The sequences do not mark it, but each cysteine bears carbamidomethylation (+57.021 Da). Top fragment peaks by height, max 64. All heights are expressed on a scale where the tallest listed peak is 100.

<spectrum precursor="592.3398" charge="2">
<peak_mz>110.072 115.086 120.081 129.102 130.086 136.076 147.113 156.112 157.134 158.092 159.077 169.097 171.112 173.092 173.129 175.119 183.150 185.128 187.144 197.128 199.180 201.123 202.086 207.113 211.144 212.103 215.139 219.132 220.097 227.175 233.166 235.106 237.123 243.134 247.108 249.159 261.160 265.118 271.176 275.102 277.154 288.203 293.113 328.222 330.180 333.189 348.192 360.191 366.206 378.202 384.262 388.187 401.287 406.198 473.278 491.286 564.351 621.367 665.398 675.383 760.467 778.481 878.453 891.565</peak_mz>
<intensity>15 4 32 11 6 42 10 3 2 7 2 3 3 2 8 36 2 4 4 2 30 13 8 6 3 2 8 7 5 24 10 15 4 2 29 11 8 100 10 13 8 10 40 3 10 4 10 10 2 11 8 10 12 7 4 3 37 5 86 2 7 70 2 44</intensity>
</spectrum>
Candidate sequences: {"EYLLTYLLR": "99%"}
Formula: C57H90N12O15
Theoretical neutral mass: 1182.6649 Da
Bond coverage: 7 of 8
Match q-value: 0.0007
Observed mass: 1182.665 Da
Fragment assignments: y1 (175.119), y2 (288.203), y3 (401.287), y4 (564.351), y5 (665.398), y6 (778.481), y7 (891.565), b2 (293.113), b3 (406.198), y1-NH3 (158.092), y2-NH3 (271.176), y3-NH3 (384.262), y6-H2O (760.467), b2-H2O (275.102), b3-H2O (388.187), a2 (265.118), a3 (378.202), internal-LT-CO (187.144), internal-LT-H2O (197.128), internal-LL-CO (199.180), internal-LT (215.139), internal-LL (227.175), internal-YL-CO (249.159), internal-YL (277.154), internal-LLT (328.222), internal-YLLT (491.286), Imm-Y (136.076)

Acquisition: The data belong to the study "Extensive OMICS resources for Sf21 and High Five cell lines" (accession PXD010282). Organisms in this study: Spodoptera frugiperda and Trichoplusia ni. Sample details: strain: Sf21; material: cells; extract: tryptic peptides, high pH reversed-phase prefractionated; method: MaxQuant Andromeda peak list, HCD FTMS. Proteins were proteolysed with trypsin. Note that fragments of known charge are reported as if singly charged.